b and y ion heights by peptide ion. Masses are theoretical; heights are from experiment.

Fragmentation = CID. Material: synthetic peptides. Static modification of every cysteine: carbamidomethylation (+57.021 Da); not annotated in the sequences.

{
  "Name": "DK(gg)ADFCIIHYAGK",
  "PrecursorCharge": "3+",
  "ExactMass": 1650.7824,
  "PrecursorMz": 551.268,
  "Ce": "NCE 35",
  "peak_mz": [204.13, 275.17, 288.15, 344.69, 358.17, 401.23, 426.17, 429.21, 438.23, 481.25, 482.71, 539.26, 544.24, 554.78, 575.29, 607.78, 612.30, 647.82, 688.38, 689.32, 691.30, 724.84, 753.35, 768.89, 801.46, 851.34, 964.42],
  "rel": [2, 1, 2, 3, 6, 2, 2, 4, 6, 4, 2, 13, 3, 4, 9, 2, 11, 100, 10, 5, 1, 3, 2, 8, 4, 3, 3],
  "assignment": ["y2", "y3", "y5(2+)", "y6(2+)", "b2", "y7(2+)", "b6(2+)", "b3", "y4", "y8(2+)", "b7(2+)", "b8(2+)", "b4", "y9(2+)", "y5", "b9(2+)", "y10(2+)", "y11(2+)", "y6", "b10(2+)", "b5", "b11(2+)", "b12(2+)", "y12(2+)", "y7", "b6", "b7"]
}

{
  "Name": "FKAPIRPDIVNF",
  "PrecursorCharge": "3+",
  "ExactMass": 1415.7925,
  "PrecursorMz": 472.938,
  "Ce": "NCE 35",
  "peak_mz": [166.09, 280.13, 357.23, 519.81, 569.34, 626.36],
  "rel": [6, 9, 3, 17, 38, 100],
  "assignment": ["y1", "y2", "b6(2+)", "b9(2+)", "b10(2+)", "b11(2+)"]
}

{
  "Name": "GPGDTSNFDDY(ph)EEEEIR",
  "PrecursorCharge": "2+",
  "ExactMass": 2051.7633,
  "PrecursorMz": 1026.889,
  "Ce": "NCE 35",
  "peak_mz": [288.20, 327.13, 417.25, 428.18, 515.21, 546.29, 629.25, 639.23, 675.33, 712.77, 769.79, 776.32, 804.37, 813.30, 863.83, 891.35, 949.85, 998.38, 1006.37, 1047.40, 1162.43, 1249.40, 1277.46, 1378.45, 1424.53, 1507.49, 1538.57, 1625.60, 1636.53, 1726.65, 1765.57, 1878.66, 1898.70],
  "rel": [4, 10, 16, 6, 3, 22, 6, 2, 26, 3, 2, 7, 26, 2, 17, 19, 13, 14, 26, 53, 65, 3, 100, 5, 61, 5, 29, 27, 5, 26, 9, 7, 6],
  "assignment": ["y2", "b4", "y3", "b5", "b6", "y4", "b7", "y9(2+)", "y5", "y10(2+)", "y11(2+)", "b8", "y6", "y12(2+)", "y13(2+)", "b9", "y15(2+)", "y16(2+)", "b10", "y7", "y8", "b11", "y9", "b12", "y10", "b13", "y11", "y12", "b14", "y13", "b15", "b16", "y15"]
}

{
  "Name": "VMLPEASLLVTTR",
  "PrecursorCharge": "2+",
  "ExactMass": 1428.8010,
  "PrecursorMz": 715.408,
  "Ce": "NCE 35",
  "peak_mz": [231.12, 276.17, 344.20, 377.21, 476.28, 543.81, 570.30, 589.37, 600.35, 641.33, 665.87, 702.45, 789.48, 841.45, 860.52, 954.53, 989.56, 1053.60, 1086.62, 1154.65, 1199.70],
  "rel": [10, 2, 13, 11, 12, 73, 2, 9, 57, 6, 1, 4, 10, 6, 5, 10, 3, 10, 100, 2, 12],
  "assignment": ["b2", "y2", "b3", "y3", "y4", "y10(2+)", "b5", "y5", "y11(2+)", "b6", "y12(2+)", "y6", "y7", "b8", "y8", "b9", "y9", "b10", "y10", "b11", "y11"]
}

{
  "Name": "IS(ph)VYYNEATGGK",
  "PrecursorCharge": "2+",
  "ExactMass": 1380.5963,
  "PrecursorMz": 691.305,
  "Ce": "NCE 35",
  "peak_mz": [204.13, 261.16, 281.09, 338.67, 362.20, 380.16, 420.20, 433.24, 501.73, 543.22, 551.26, 562.28, 634.76, 676.33, 706.28, 820.33, 839.39, 949.37, 1002.45, 1020.41, 1101.52, 1121.46, 1235.50, 1268.52],
  "rel": [2, 16, 12, 4, 27, 9, 3, 36, 15, 33, 11, 33, 44, 80, 7, 7, 100, 11, 98, 5, 28, 2, 6, 4],
  "assignment": ["y2", "y3", "b2", "y7(2+)", "y4", "b3", "y8(2+)", "y5", "y9(2+)", "b4", "y10(2+)", "y6", "y11(2+)", "y7", "b5", "b6", "y8", "b7", "y9", "b8", "y10", "b9", "b11", "y11"]
}

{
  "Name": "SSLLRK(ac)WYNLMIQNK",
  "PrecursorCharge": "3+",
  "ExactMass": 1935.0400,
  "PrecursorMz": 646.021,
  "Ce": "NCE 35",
  "peak_mz": [195.11, 261.16, 279.17, 288.16, 373.72, 389.21, 401.24, 430.74, 457.27, 502.30, 512.27, 538.80, 557.34, 595.82, 605.31, 633.34, 652.36, 717.88, 727.45, 746.42, 768.41, 774.42, 824.95, 838.45, 860.47, 881.50, 895.47, 913.53, 925.01, 1023.53, 1076.59, 1190.63, 1303.72],
  "rel": [3, 5, 4, 9, 8, 20, 3, 10, 29, 75, 19, 46, 2, 31, 34, 100, 15, 30, 12, 27, 22, 19, 19, 23, 42, 23, 39, 19, 2, 58, 15, 2, 2],
  "assignment": ["y3(2+)", "y2", "b5(2+)", "b3", "y6(2+)", "y3", "b4", "y7(2+)", "b7(2+)", "y4", "y8(2+)", "b8(2+)", "b5", "b9(2+)", "y9(2+)", "y5", "b10(2+)", "b11(2+)", "b6", "y6", "y11(2+)", "b12(2+)", "y12(2+)", "b13(2+)", "y7", "y13(2+)", "b14(2+)", "b7", "y14(2+)", "y8", "b8", "b9", "b10"]
}

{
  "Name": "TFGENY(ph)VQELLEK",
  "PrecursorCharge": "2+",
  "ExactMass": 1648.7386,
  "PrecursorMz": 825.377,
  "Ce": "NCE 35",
  "peak_mz": [249.12, 276.16, 306.14, 389.24, 435.19, 502.32, 549.23, 608.29, 631.37, 672.81, 701.32, 759.42, 774.85, 792.26, 858.49, 891.33, 1019.39, 1101.52, 1148.43, 1215.57, 1261.51, 1344.61, 1374.60, 1401.63, 1503.64],
  "rel": [3, 6, 3, 20, 5, 20, 2, 18, 27, 4, 100, 37, 32, 9, 45, 9, 7, 22, 7, 44, 11, 2, 7, 45, 4],
  "assignment": ["b2", "y2", "b3", "y3", "b4", "y4", "b5", "y9(2+)", "y5", "y10(2+)", "y11(2+)", "y6", "y12(2+)", "b6", "y7", "b7", "b8", "y8", "b9", "y9", "b10", "y10", "b11", "y11", "b12"]
}

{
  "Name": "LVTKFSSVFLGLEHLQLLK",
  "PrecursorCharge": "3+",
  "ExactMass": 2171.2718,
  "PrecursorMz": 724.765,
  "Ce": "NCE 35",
  "peak_mz": [213.16, 260.20, 314.21, 338.71, 373.28, 376.24, 431.76, 440.77, 442.30, 497.31, 501.34, 505.29, 525.82, 561.83, 582.36, 589.37, 590.34, 614.42, 646.88, 655.90, 705.43, 711.41, 748.95, 751.48, 763.43, 779.94, 792.46, 836.48, 862.50, 866.00, 880.53, 900.51, 930.04, 957.05, 980.57, 993.61, 1009.57, 1013.59, 1030.10, 1050.63, 1122.66, 1163.71, 1179.68, 1292.76, 1310.78, 1421.80],
  "rel": [2, 4, 3, 1, 6, 7, 3, 2, 3, 5, 10, 2, 14, 2, 12, 9, 6, 14, 2, 12, 10, 8, 6, 26, 3, 14, 36, 14, 16, 100, 25, 19, 32, 32, 86, 13, 15, 35, 4, 40, 5, 8, 9, 2, 5, 3],
  "assignment": ["b2", "y2", "b3", "b6(2+)", "y3", "y6(2+)", "b8(2+)", "y7(2+)", "b4", "y8(2+)", "y4", "b9(2+)", "y9(2+)", "b10(2+)", "y10(2+)", "b5", "b11(2+)", "y5", "b12(2+)", "y11(2+)", "y12(2+)", "b13(2+)", "y13(2+)", "y6", "b7", "b14(2+)", "y14(2+)", "b15(2+)", "b8", "y15(2+)", "y7", "b16(2+)", "y16(2+)", "b17(2+)", "y17(2+)", "y8", "b9", "b18(2+)", "y18(2+)", "y9", "b10", "y10", "b11", "b12", "y11", "b13"]
}